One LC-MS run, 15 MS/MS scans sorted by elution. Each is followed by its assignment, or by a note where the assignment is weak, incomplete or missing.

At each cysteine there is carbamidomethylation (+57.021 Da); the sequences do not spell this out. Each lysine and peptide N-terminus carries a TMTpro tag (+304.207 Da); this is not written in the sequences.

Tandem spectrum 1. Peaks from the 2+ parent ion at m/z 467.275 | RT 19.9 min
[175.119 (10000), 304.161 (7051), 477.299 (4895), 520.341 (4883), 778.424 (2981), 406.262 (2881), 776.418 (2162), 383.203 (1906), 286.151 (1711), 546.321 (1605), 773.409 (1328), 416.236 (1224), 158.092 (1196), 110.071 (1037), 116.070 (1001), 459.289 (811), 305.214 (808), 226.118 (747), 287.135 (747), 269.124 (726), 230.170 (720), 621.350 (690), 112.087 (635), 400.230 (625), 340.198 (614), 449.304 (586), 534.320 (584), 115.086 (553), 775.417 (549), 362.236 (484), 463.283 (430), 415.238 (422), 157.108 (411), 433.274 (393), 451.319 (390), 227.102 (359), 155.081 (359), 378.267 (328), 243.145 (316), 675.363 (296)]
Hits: not identified

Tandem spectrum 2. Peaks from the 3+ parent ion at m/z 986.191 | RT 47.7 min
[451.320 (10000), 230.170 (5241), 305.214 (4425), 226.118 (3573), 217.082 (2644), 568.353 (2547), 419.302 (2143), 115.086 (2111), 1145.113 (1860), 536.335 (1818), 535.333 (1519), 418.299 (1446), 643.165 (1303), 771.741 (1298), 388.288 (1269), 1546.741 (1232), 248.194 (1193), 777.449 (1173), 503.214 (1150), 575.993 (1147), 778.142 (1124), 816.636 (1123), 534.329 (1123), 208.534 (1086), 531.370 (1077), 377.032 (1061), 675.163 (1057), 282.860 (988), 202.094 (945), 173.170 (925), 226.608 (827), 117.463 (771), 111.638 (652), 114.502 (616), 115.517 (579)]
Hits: no peptide assigned

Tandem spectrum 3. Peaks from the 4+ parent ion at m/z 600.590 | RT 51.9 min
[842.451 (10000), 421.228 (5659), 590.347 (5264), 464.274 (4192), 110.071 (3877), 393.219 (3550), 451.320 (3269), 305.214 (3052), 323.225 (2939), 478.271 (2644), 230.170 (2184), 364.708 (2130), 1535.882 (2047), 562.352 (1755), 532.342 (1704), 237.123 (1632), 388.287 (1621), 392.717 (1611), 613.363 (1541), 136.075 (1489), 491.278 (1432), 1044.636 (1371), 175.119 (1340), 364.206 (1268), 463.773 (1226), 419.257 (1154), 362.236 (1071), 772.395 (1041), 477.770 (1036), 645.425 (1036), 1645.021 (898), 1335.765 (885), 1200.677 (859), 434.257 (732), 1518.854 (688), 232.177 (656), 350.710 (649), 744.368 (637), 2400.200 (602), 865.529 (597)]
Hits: none found

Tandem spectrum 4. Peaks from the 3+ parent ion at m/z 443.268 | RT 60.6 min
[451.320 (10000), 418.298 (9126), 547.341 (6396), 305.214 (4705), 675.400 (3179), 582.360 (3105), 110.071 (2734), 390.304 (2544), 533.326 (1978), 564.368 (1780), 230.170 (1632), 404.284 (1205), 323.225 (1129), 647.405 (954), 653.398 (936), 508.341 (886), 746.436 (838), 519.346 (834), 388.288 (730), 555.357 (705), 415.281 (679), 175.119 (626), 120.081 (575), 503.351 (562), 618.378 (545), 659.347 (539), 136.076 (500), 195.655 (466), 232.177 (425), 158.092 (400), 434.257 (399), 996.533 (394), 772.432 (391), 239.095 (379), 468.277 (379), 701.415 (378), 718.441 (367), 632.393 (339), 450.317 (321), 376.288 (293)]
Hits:
1. LEAAGMK, probability 40%
2. LEAGAMK, probability 25%
3. IGEAAMK, probability 15%
Fragment annotation, taking the likeliest candidate: 305.214 cleaved tag; 390.304 a1+; 418.298 b1+; 451.320 y1+; 519.346 a2+; 547.341 b2+; 582.360 y2+; 618.378 b3+; 718.441 a5+; 746.436 b5+

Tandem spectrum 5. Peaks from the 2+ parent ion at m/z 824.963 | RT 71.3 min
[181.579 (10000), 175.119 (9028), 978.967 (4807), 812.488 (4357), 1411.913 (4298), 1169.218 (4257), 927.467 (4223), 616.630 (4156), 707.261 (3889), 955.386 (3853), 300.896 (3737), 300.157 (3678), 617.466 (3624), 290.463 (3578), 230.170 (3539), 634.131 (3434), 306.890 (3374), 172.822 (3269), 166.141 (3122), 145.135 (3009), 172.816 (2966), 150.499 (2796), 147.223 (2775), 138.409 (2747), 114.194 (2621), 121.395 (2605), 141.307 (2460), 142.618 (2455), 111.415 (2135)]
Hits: unidentified

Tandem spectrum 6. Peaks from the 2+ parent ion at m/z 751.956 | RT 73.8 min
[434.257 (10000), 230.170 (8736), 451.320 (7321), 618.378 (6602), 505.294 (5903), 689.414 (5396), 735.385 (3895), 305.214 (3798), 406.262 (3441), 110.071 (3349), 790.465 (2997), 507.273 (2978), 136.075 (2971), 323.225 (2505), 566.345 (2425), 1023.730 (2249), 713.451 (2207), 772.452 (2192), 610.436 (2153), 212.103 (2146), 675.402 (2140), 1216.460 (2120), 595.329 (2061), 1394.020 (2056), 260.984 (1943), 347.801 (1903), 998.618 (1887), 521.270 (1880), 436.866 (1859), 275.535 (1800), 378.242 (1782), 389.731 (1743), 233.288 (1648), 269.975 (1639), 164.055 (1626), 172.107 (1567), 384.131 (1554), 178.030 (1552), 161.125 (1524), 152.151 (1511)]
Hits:
1. EAIATYVK, probability 80%
Fragment annotation: 136.075 immonium Y; 305.214 cleaved tag; 406.262 a1+; 434.257 b1+; 451.320 y1+; 505.294 b2+; 618.378 b3+; 689.414 b4+; 713.451 y3+; 772.452 b5-H2O+; 790.465 b5+; 998.618 y6+

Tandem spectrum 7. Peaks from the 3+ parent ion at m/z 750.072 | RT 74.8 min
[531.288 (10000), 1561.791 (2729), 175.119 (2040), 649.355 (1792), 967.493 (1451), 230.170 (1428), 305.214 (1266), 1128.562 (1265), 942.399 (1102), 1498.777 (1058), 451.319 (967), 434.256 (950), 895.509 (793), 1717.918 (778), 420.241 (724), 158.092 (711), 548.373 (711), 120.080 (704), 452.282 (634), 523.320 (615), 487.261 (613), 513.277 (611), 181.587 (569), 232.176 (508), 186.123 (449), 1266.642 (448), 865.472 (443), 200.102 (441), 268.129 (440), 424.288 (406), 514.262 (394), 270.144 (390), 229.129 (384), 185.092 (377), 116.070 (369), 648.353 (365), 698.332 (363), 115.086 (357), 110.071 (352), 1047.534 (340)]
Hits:
1. FALDNVRPATVGGDPSTAR, probability 90%
Residues the ladder does not order: L3-N5, V6-R7, P8-D14, P15-A18
Fragment annotation: 120.080 immonium F; 158.092 y1-NH3+; 175.119 y1+; 185.092 internal PS; 229.129 y2-NH3+; 270.144 internal PAT; 305.214 cleaved tag; 424.288 a1+; 452.282 b1+; 513.277 y5-H2O+; 514.262 y5-NH3+; 523.320 b2+; 531.288 y5+; 865.472 b5+; 1128.562 y12+; 1266.642 y13-H2O+; 1717.918 b14+

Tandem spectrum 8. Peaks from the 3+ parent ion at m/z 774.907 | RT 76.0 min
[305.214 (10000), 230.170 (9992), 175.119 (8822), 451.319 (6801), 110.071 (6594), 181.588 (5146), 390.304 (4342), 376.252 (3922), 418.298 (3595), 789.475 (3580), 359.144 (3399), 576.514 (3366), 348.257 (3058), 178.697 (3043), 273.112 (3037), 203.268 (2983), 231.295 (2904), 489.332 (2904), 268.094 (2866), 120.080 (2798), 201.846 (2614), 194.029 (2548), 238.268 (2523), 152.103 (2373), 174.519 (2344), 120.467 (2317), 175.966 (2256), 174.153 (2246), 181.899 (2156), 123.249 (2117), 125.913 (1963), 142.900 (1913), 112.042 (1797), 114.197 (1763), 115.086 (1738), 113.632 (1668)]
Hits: unknown

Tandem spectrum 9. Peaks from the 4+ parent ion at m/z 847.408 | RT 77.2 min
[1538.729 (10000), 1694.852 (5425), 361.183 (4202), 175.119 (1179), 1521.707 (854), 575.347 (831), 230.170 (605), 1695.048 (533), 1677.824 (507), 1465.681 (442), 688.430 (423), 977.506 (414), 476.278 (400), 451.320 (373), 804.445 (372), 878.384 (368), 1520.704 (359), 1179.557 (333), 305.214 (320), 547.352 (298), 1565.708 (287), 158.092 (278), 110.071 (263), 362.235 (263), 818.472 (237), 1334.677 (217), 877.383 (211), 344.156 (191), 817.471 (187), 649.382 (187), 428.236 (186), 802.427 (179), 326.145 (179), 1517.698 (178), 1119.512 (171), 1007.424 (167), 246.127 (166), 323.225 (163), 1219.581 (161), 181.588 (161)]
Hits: no peptide assigned

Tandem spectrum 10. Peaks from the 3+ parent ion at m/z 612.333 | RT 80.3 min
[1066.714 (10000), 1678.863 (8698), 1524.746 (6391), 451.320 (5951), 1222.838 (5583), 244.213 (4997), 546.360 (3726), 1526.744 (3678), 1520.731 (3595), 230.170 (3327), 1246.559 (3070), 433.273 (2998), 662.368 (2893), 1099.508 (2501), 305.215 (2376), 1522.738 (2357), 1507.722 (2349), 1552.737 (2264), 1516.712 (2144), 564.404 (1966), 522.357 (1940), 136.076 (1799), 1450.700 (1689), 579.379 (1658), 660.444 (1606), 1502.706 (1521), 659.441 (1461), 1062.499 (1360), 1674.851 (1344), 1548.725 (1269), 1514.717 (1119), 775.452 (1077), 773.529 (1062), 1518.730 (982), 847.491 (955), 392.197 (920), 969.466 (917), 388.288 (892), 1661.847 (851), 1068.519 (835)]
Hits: unassigned

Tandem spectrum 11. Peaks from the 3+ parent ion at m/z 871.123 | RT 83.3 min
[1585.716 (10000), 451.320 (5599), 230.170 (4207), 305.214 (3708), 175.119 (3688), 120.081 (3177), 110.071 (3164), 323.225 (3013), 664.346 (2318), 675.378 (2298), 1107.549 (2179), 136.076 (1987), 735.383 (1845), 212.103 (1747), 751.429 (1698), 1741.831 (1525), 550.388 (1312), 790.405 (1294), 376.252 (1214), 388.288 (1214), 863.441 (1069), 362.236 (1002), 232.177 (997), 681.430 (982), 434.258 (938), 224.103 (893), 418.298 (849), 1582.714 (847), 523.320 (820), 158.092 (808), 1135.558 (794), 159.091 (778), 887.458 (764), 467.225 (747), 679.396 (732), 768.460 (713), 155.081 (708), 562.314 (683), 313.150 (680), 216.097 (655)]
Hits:
1. TEEAQQGSPGPSGALESMVK, probability 90%
Residues the ladder does not order: T1-E3, Q6-S8, P9-E16
Fragment annotation: 216.097 internal SGA; 305.214 cleaved tag; 313.150 internal PSGA; 451.320 y1+; 467.225 internal PGPSGA; 550.388 y2+; 664.346 b3+; 681.430 y3+; 735.383 b4+; 751.429 y4-NH3+; 768.460 y4+; 863.441 b5+; 1135.558 b8+

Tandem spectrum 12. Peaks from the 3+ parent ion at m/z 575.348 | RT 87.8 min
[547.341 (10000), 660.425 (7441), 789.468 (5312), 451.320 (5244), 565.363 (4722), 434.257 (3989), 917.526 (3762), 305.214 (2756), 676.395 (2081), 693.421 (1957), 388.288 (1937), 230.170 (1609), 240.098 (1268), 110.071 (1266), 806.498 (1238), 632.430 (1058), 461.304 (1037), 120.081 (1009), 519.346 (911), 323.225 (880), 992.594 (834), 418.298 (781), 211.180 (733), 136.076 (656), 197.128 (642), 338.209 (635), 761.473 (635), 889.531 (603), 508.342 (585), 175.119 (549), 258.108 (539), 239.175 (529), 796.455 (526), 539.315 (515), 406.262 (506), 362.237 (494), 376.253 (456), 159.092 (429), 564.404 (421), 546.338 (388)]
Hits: unidentified

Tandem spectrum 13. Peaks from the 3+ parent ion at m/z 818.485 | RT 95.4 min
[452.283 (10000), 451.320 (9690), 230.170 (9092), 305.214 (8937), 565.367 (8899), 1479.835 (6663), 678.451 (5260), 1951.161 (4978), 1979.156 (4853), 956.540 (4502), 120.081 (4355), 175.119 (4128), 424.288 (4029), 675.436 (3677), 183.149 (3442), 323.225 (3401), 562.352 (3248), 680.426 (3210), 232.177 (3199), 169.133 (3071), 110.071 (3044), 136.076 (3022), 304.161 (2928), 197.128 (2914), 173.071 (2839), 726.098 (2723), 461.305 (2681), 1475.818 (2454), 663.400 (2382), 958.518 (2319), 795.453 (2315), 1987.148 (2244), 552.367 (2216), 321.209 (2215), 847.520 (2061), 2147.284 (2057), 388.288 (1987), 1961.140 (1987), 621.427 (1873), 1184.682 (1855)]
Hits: no confident match

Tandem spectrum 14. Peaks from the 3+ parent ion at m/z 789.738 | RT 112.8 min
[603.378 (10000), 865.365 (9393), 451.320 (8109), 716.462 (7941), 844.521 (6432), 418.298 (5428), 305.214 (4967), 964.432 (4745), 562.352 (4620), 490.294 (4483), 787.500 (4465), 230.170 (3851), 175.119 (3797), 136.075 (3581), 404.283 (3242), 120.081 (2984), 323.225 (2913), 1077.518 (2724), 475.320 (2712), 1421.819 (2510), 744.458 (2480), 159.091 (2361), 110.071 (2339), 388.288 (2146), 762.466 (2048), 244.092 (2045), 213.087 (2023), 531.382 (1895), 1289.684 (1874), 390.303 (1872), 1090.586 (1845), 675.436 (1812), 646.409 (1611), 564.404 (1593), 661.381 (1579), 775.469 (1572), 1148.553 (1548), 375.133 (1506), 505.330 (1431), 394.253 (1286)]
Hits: not identified
Several fragments fit a peptide of similar m/z: GQLIAGMDQALVGMCVNER [z=3] - 175.119 y1+; 490.294 b2+; 603.378 b3+; 716.462 b4+; 787.500 b5+; 844.521 b6+; 865.365 y7+; 964.432 y8+; 1077.518 y9+; 1090.586 b8+; 1148.553 y10+; 1289.684 b10+

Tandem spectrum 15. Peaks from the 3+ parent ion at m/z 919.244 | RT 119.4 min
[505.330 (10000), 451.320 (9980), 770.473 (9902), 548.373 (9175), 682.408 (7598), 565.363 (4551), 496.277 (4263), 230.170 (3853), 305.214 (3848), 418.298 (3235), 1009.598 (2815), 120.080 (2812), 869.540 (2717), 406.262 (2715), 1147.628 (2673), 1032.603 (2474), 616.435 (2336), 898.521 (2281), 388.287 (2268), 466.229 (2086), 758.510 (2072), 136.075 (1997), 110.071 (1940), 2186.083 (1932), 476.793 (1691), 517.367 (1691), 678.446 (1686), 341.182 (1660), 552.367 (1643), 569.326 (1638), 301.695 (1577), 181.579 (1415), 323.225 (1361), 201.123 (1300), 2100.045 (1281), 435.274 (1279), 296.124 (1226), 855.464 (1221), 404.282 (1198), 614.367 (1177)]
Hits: unassigned

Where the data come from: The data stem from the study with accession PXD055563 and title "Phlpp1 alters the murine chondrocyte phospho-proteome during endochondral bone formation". Organism(s): Mus musculus. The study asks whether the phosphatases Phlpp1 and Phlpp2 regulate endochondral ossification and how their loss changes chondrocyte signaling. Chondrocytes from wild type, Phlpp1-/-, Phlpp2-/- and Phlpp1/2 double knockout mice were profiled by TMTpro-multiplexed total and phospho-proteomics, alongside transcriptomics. The sample: material: chondrocytes; extract: total protein (unenriched); fraction: 08. Proteins were proteolysed with trypsin. Source instrument: Orbitrap Fusion Lumos.